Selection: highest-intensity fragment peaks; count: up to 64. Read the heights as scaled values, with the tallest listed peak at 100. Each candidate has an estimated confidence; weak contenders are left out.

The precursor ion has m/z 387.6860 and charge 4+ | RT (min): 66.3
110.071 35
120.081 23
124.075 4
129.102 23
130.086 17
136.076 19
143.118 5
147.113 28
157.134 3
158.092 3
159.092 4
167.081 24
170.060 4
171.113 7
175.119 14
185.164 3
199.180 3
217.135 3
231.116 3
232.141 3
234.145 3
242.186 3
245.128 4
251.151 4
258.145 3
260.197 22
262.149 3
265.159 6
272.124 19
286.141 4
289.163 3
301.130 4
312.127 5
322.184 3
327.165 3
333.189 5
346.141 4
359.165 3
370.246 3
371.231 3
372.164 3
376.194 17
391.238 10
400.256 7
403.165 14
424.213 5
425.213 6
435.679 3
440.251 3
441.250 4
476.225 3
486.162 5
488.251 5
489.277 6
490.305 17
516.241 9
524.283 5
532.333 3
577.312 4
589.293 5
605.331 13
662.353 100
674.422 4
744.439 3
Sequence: QMEDYHYAHLIK
Estimated confidence: very likely, 90%
Modifications: none
Formula: C70H102N18O20S
Monoisotopic mass: 1546.7238 Da
Error: -5.8 ppm
Explained intensity: 27%
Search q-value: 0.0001
Species: Mus musculus
Measured neutral mass: 1546.715 Da
Order not shown by the fragments: Q1-Y5, Y7-L10
Peak assignments: imm(H) at 110.071; y1-H2O at 129.102; y1-NH3 at 130.086; imm(Y) at 136.076; y1 at 147.113; y2-H2O at 242.186; y2 at 260.197; int HYA at 372.164; y7++ at 441.250; b4-H2O at 486.162; y6 at 744.439
Probable second peptide in the scan: SSHLVFINSR/3 at m/z 387.21, with y1 at 175.119; y2 at 262.149; y3 at 376.194; b4 at 425.213; y4 at 489.277; b5 at 524.283

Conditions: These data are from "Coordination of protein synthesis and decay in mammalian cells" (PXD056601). Source organism: Mus musculus. The peptides come from proteins digested with trypsin. Data were collected with HCD fragmentation on Orbitrap Exploris 480.